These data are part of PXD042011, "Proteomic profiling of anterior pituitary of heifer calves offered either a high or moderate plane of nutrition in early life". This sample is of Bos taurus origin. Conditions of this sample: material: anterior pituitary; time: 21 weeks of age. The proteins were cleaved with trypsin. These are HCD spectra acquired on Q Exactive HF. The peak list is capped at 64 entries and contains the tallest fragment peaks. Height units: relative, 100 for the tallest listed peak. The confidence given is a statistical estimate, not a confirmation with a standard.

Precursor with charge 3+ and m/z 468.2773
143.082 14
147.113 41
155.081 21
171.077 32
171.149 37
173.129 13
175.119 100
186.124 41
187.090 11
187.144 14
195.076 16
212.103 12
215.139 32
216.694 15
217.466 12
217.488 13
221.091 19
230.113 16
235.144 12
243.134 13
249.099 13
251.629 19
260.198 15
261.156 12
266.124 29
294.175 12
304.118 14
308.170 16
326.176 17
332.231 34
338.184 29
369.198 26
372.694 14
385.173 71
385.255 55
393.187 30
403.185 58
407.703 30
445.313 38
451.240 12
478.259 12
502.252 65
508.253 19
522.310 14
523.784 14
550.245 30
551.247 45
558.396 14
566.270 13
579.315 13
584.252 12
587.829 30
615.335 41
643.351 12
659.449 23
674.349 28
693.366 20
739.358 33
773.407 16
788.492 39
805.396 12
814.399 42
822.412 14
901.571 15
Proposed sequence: HQHVIETLIGKK
Match probability: 99%
Modifications: none; Formula: C63H107N19O17; Monoisotopic mass: 1401.8092 Da; Precursor mass error: +0.6 ppm; Cleavages seen: 9 of 11; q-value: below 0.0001; Protein match: T-complex protein 1 subunit epsilon (CCT5, F1MWD3); Protein's organism: Bos taurus
Ion assignments: 147.113 = y1 | 249.099 = b2-NH3 | 251.629 = b4^2 | 266.124 = b2 | 308.170 = b5^2 | 332.231 = y3 | 372.694 = b6^2 | 385.173 = b3-H2O | 403.185 = b3 | 445.313 = y4 | 502.252 = b4 | 558.396 = y5 | 615.335 = b5 | 659.449 = y6 | 788.492 = y7 | 901.571 = y8